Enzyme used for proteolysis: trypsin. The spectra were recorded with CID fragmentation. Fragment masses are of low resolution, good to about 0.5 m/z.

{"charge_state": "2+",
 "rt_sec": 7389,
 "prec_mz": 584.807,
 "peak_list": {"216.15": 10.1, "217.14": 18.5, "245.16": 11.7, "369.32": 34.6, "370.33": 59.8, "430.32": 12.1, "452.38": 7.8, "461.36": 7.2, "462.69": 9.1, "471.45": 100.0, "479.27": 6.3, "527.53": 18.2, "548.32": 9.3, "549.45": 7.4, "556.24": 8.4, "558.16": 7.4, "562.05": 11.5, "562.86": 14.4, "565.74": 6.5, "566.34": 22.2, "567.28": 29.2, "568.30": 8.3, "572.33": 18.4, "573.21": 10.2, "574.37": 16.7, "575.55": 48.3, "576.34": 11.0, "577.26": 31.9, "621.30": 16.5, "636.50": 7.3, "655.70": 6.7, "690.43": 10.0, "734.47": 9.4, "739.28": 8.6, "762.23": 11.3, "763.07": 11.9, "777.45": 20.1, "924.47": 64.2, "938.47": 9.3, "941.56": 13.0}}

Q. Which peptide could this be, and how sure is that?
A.
1) MIFSIFPEGK (prob. 0.99)

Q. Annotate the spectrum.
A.
* 217.14 = a2
* 245.16 = b2
* 430.32 = y4
* 461.36 = b4-H2O
* 462.69 = y8++
* 479.27 = b4
* 574.37 = b5-H2O
* 575.55 = p-H2O++
* 577.26 = y5
* 690.43 = y6
* 739.28 = b6
* 777.45 = y7
* 924.47 = y8

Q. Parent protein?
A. Evolutionarily conserved signaling intermediate in Toll pathway, mitochondrial (A0A8W8N672), residues 174 to 183 (other genes whose proteins hold it: 3).

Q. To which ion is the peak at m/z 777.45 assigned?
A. The signal at m/z 777.45 corresponds to y7, namely the last 7 residues (SIFPEGK), charge 1+.

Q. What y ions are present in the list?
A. y4, y5, y6, y7 and y8.

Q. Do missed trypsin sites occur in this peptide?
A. No.